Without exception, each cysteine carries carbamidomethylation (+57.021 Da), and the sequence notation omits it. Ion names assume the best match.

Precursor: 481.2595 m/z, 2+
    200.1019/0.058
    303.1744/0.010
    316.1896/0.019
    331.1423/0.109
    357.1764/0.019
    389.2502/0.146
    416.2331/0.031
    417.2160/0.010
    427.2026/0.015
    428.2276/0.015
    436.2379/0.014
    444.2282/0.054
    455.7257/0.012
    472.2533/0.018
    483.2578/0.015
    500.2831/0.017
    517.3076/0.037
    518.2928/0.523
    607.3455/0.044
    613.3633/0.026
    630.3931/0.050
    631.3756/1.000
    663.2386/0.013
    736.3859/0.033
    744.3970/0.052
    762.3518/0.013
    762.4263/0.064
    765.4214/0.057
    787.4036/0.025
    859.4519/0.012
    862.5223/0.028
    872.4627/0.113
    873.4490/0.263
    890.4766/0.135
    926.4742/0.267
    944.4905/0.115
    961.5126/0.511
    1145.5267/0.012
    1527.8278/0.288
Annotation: 389.2502 y2 +K[+86.0368]R | 518.2928 y3 +E | 631.3756 y4 +I | 316.1896 y4++ | 762.4263 y5 +M | 890.4766 y6 +Q | 200.1019 b2 +AQ | 331.1423 b3 +M | 444.2282 b4 +I | 787.4036 b6 +EK[+86.0368] | 500.2831 y3-H2O | 613.3633 y4-H2O | 744.3970 y5-H2O | 872.4627 y6-H2O | 873.4490 y6-NH3 | 427.2026 b4-NH3 | 416.2331 a4 | 472.2533 prec-H2O++ | 961.5126 prec
Ranked matches:
1. AQMIEK[+86.0368]R (highly likely)
Mods: hydroxyisobutyrylation on K6; Elemental formula: C40H72N12O13S; Theoretical neutral mass: 960.5063 Da; Intensity explained: 75%; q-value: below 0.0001; Taxon: Mus musculus; Order not fixed by the main ion series: none

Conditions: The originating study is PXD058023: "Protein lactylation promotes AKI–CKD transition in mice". Material from Mus musculus was analysed. Sample conditions: material: kidney. Cleavage enzyme: trypsin. Mass spectrometer: timsTOF Pro. Charge deconvolution was applied to those fragments whose charge was readable.